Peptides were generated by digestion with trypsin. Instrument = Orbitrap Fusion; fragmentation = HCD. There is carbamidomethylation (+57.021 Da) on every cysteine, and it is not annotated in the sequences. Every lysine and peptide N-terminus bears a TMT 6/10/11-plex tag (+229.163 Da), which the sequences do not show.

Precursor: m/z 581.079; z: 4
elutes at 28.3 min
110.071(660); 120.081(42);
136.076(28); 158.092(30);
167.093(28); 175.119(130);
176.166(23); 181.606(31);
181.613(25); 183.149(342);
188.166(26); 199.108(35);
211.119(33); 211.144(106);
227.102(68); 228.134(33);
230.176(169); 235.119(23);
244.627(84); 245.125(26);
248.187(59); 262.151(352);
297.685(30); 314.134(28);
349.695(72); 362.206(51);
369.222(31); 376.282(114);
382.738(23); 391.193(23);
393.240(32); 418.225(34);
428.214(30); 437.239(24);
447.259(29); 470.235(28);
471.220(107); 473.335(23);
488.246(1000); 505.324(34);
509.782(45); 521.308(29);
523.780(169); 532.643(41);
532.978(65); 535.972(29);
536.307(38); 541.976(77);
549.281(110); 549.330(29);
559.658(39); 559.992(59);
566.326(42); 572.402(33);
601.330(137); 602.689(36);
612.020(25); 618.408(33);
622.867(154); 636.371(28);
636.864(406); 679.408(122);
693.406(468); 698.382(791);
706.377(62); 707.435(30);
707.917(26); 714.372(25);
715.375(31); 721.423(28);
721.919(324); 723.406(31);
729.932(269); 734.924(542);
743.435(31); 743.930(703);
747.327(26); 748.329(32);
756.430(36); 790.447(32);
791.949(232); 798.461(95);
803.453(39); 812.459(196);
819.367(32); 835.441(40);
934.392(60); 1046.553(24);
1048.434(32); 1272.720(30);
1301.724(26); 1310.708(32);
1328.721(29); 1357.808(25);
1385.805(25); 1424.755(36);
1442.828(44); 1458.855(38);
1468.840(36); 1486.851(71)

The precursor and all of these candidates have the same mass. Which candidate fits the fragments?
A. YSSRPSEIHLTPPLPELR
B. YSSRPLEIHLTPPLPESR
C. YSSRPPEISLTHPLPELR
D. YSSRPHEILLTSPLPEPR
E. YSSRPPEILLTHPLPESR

Candidate E.

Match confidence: 0.99
Interpreted peaks:
110.07 → Imm-H
136.08 → Imm-Y
158.09 → y1-NH3
175.12 → y1
183.15 → internal PL-CO
199.11 → internal PE-CO
211.14 → internal PL
227.10 → internal PE
235.12 → internal HP
244.63 → y4++
245.13 → y2-NH3
262.15 → y2
314.13 → internal PES
349.70 → y6++
362.21 → b4++
391.19 → y3
393.24 → b1
418.23 → y7++
437.24 → internal PPEI
470.24 → y4-H2O
471.22 → y4-NH3
488.25 → y4
523.78 → b7++
541.98 → b12+++
549.28 → b3-H2O
601.33 → y5
612.02 → b14+++
636.86 → b9++
693.41 → b10++
698.38 → y6
706.38 → b4-NH3
723.41 → b4
734.92 → b11-H2O++
743.93 → b11++
803.45 → b12-H2O++
812.46 → b12++
835.44 → y7
1046.55 → b7
1272.72 → b9
1357.81 → a10
1385.81 → b10
1458.86 → a11
1468.84 → b11-H2O
1486.85 → b11